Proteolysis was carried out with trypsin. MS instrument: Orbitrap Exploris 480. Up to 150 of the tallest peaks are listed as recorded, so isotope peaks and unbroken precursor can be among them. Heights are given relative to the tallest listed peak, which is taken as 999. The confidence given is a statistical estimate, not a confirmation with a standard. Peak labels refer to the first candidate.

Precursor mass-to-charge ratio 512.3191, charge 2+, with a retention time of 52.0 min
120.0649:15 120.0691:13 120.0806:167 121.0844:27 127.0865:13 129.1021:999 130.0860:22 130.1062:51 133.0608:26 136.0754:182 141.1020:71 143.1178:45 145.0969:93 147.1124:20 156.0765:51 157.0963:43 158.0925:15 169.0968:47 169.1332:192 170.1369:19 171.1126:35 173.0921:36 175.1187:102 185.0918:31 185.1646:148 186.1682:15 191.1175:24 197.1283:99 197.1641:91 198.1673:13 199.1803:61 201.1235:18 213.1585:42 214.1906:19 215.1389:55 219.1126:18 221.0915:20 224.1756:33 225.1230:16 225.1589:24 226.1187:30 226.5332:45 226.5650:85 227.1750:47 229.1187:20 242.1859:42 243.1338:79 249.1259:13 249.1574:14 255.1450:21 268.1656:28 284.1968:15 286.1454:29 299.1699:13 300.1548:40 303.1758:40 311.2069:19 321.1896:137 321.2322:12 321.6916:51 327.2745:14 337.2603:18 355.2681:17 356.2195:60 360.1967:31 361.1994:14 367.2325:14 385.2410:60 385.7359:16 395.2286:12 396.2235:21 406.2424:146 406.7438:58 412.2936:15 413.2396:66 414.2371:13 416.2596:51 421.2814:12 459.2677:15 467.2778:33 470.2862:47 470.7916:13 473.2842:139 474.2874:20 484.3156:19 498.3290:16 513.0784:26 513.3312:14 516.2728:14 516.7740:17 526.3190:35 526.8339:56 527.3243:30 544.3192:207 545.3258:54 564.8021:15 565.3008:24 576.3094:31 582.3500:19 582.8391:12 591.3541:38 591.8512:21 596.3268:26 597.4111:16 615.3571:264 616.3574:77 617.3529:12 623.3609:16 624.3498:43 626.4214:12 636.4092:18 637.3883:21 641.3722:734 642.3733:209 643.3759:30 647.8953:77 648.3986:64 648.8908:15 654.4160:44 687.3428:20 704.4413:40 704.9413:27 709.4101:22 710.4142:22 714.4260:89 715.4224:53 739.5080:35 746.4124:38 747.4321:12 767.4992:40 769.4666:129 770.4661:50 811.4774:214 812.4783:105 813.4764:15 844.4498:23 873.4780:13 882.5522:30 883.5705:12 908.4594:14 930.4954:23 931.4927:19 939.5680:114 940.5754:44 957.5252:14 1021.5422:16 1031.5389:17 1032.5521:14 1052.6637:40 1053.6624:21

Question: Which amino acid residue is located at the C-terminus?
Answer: R = arginine.

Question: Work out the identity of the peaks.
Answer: 175.1187 y1+; 416.2596 y4+; 544.3192 y5+; 615.3571 y6+; 714.4260 y7+; 811.4774 y8+; 406.2424 y8++; 213.1585 b2+; 158.0925 y1-NH3+; 591.3541 b6-NH3+; 185.1646 a2+; 186.1682 a2+ isotope; 406.7438 y8++ isotope; 545.3258 y5+ isotope; 616.3574 y6+ isotope; 812.4783 y8+ isotope; 813.4764 y8+ 2nd isotope

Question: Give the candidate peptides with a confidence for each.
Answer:
1. VLPVAQAIGR (secure, 98%)

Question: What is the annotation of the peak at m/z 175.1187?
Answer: mz=175.1187; ion=y1+; description=the last residue (R), charge 1+

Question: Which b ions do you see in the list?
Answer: b2.